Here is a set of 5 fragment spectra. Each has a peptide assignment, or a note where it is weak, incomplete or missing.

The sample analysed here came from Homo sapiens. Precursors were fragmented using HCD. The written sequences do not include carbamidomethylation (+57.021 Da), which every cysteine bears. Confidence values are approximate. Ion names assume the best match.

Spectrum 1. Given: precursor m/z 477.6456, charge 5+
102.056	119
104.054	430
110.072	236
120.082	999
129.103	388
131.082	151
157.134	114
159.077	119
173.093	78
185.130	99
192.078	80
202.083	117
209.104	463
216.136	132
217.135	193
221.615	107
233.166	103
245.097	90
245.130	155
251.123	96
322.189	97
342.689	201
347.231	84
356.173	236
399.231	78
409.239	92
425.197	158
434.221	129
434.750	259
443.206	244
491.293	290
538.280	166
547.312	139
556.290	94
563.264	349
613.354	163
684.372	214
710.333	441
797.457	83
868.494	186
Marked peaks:
ion	m/z
Imm-F	120.082
b(2)	209.104
y(9)++	491.293
y(8)++	434.750
b(4)	443.206
b(3)	356.173
Imm-H	110.072
y(6)	684.372
y(6)++	342.689
internal PF-CO	217.135
y(8)	868.494
b(5)-H2O	538.280
y(11)++	613.354
b(4)-H2O	425.197
internal PF	245.130
internal SA-CO	131.082
y(5)	547.312
internal SK	216.136
Imm-E	102.056
internal SA	159.077
internal SN	202.083
internal IA-CO	157.134
internal IA	185.130
internal AIH	322.189
b(5)	556.290
y(11)+++	409.239
y(3)	347.231
y(7)	797.457
y(7)++	399.231
Putative peptide: AHFSISNSAEDPFIAIHAESKL
How sure: 99%
Other possibilities: nothing close
Elemental formula: C107H162N28O34

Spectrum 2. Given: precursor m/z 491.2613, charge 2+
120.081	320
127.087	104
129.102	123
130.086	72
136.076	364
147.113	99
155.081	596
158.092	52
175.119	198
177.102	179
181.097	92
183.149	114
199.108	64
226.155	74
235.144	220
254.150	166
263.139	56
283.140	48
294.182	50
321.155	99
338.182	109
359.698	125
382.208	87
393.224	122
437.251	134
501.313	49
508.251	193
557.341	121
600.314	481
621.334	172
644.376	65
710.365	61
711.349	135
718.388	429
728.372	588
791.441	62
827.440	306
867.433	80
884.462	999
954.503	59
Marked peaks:
ion	m/z
y(7)	884.462
b(2)	155.081
y(5)	728.372
y(4)	600.314
Imm-Y	136.076
y(6)	827.440
internal YV-CO	235.144
y(1)	175.119
b(3)	254.150
y(5)-NH3	711.349
y(3)	437.251
y(2)	338.182
a(2)	127.087
y(2)-NH3	321.155
b(4)	382.208
y(7)-NH3	867.433
a(3)	226.155
internal YV	263.139
y(1)-NH3	158.092
Putative peptide: PGVQYVYR
How sure: 99%
Other possibilities: nothing close
Elemental formula: C46H68N12O12
From protein: Acid phosphatase type 7 (ACP7, Q6ZNF0)

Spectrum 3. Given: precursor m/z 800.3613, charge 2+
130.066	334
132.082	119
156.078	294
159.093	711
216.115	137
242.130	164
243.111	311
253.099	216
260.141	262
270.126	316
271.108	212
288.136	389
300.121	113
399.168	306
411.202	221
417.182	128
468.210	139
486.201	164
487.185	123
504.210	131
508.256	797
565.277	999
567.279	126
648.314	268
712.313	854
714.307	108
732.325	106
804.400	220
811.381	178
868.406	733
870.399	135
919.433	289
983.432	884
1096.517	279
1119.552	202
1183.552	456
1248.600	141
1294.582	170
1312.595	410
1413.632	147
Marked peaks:
ion	m/z
y(6)	565.277
y(10)	983.432
y(7)	712.313
y(5)	508.256
y(9)	868.406
Imm-W	159.093
y(12)	1183.552
y(13)	1312.595
b(2)	288.136
b(2)-H2O	270.126
y(2)	243.111
b(3)-H2O	399.168
y(1)	156.078
y(10)-CH4SO	919.433
y(11)	1096.517
y(7)-CH4SO	648.314
a(2)	260.141
y(4)	411.202
y(9)-CH4SO	804.400
y(12)-CH4SO	1119.552
y(8)	811.381
y(13)-H2O	1294.582
b(4)-H2O	486.201
y(14)	1413.632
y(13)-CH4SO	1248.600
b(8)-H2O	870.399
b(4)	504.210
b(3)	417.182
b(6)	732.325
Putative peptide: WTESLDGVM(ox)GPPASH
How sure: 99%
Other possibilities: nothing close
Elemental formula: C69H102N18O24S
From protein: Protein DBF4 homolog B (DBF4B, Q8NFT6)

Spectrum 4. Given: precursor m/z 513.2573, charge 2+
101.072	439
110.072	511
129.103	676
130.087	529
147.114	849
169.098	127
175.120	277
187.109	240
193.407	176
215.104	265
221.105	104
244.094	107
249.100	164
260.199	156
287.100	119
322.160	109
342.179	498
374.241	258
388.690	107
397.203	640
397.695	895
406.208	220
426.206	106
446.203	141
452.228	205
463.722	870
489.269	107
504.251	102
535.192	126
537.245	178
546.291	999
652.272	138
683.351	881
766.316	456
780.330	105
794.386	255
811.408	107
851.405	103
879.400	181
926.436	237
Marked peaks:
ion	m/z
y(5)	546.291
y(7)-NH3++	397.695
y(6)	683.351
y(8)++	463.722
y(1)	147.114
y(1)-H2O	129.103
y(7)-H2O++	397.203
y(1)-NH3	130.087
Imm-H	110.072
y(6)++	342.179
b(7)	766.316
Imm-Q	101.072
b(2)	215.104
y(3)	374.241
y(7)-NH3	794.386
a(2)	187.109
y(8)	926.436
y(7)++	406.208
b(8)	879.400
b(5)	537.245
y(2)	260.199
b(6)	652.272
internal GDN	287.100
y(7)	811.408
internal DQ	244.094
y(4)	489.269
a(8)	851.405
precursor-H2O++	504.251
Putative peptide: VDQHGDNLK
How sure: 99%
Other possibilities: nothing close
Elemental formula: C42H68N14O16
From protein: Keratin, type II cytoskeletal 4 (KRT4, P19013)

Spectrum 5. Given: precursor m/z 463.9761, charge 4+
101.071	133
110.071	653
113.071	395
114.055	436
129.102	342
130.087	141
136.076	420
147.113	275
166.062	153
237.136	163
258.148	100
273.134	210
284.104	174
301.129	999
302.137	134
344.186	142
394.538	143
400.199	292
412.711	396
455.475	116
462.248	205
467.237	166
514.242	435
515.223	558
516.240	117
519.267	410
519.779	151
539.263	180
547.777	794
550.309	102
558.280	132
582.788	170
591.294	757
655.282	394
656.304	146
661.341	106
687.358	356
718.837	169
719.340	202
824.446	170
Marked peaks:
ion	m/z
b(2)	301.129
y(9)++	547.777
y(10)++	591.294
Imm-H	110.071
b(4)	515.223
Imm-Y	136.076
y(8)++	519.267
y(6)++	412.711
b(5)-NH3	655.282
y(5)	687.358
y(1)-H2O	129.102
b(3)	400.199
y(1)	147.113
a(2)	273.134
y(7)++	462.248
y(12)-NH3++ M+1	719.340
y(9)-NH3++	539.263
y(10)-NH3++	582.788
y(12)-NH3++	718.837
internal HV	237.136
y(5)++	344.186
y(1)-NH3	130.087
Imm-Q	101.071
y(2)-NH3	258.148
Putative peptide: YHVDR(cit)SGNVHHQFQK
How sure: 80%
Other possibilities: YHVDRSGNVHHQFQK as its M+1 isotope, probability 10%; YHVDRSGN(deam)VHHQFQK, probability 5%